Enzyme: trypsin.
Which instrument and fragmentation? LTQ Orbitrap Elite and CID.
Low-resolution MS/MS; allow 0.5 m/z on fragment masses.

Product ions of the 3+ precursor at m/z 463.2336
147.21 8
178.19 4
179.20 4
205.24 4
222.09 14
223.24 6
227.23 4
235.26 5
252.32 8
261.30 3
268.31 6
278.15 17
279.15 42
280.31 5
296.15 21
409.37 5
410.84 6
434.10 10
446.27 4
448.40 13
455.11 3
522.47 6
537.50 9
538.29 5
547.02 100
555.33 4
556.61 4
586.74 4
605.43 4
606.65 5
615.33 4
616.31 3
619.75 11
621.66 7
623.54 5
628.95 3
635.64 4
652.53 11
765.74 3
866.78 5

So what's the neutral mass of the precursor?
1386.679 Da, calculated as (m/z − 1.00728) × 3.

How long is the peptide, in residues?
Length: 11 residues.

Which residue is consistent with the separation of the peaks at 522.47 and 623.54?
The separation is 101.07, consistent with threonine (T) at residue mass 101.05.

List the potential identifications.
[Carbamidomethyl]-THPETLDKFDK - 0.85

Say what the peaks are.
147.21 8 y1
178.19 4 none
179.20 4 none
205.24 4 y3(2+)
222.09 14 none
223.24 6 none
227.23 4 none
235.26 5 none
252.32 8 none
261.30 3 none
268.31 6 a2
278.15 17 b2-H2O
279.15 42 none
280.31 5 none
296.15 21 b2
409.37 5 y3
410.84 6 none
434.10 10 y7(2+)
446.27 4 none
448.40 13 none
455.11 3 none
522.47 6 b4
537.50 9 y4
538.29 5 none
547.02 100 y9(2+)
555.33 4 none
556.61 4 none
586.74 4 none
605.43 4 b5-H2O
606.65 5 none
615.33 4 none
616.31 3 none
619.75 11 none
621.66 7 b10(2+)
623.54 5 b5
628.95 3 none
635.64 4 none
652.53 11 y5
765.74 3 y6
866.78 5 y7

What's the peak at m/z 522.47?
The peak at m/z 522.47 is b4: the first 4 residues (THPE), charge 1+.